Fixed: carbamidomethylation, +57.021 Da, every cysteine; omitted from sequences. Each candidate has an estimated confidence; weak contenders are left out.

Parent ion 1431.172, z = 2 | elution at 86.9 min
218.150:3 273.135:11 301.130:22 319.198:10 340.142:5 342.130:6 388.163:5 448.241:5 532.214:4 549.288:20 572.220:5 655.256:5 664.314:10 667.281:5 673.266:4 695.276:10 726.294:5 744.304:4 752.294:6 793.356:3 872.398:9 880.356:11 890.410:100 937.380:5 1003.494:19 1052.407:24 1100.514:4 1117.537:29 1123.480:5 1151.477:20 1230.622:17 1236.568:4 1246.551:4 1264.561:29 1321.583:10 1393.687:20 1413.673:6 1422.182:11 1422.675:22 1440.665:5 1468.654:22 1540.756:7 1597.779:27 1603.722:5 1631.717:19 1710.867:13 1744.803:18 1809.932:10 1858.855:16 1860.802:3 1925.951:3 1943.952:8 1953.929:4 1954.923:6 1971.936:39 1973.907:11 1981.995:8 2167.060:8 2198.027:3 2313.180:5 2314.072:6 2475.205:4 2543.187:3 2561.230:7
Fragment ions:
218.150: y2 +AK
319.198: y3 +T
448.241: y4 +E
549.288: y5 +T
664.314: y6 +D
793.356: y7 +E
890.410: y8 +P
1003.494: y9 +L
1117.537: y10 +N
1230.622: y11 +I
1393.687: y12 +Y
1540.756: y13 +F
1597.779: y14 +G
1710.867: y15 +L
1809.932: y16 +V
1981.995: y18 +GD
2167.060: y20 +GQ
2561.230: y24
301.130: b2 +HY
388.163: b3 +S
532.214: b5 +SG
695.276: b6 +Y
752.294: b7 +G
880.356: b8 +Q
937.380: b9 +G
1052.407: b10 +D
1151.477: b11 +V
1264.561: b12 +L
1321.583: b13 +G
1468.654: b14 +F
1631.717: b15 +Y
1744.803: b16 +I
1858.855: b17 +N
1971.936: b18 +L
2198.027: b20 +PE
872.398: y8-H2O
1100.514: y10-NH3
2543.187: y24-H2O
1246.551: b12-H2O
1953.929: b18-H2O
273.135: a2
667.281: a6
1123.480: a11
1236.568: a12
1440.665: a14
1603.722: a15
342.130: int(PED)
572.220: int(PEDTE)
673.266: int(PEDTET)
1954.923: b18-H2O M+1
Best hit: HYSSGYGQGDVLGFYINLPEDTETAK
Conf.: firm, 99%
PTMs: none; Molecular formula: C128H185N31O44; Share of listed intensity explained: 87%; Cleavages seen: 22 of 25; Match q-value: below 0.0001; Protein's organism: Homo sapiens; Order not fixed by the main ion series: H1-Y2, S4-G5, A25-K26

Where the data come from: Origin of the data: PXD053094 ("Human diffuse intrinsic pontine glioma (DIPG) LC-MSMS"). The sample was obtained from Homo sapiens. Sample conditions: material: anti-Flag immunoprecipitate from whole-cell lysate; extract: Flag affinity pull-down, SDS-PAGE gel bands. Proteins were cut into peptides with trypsin. Peptides were fragmented with HCD and the spectra were recorded on Q Exactive HF.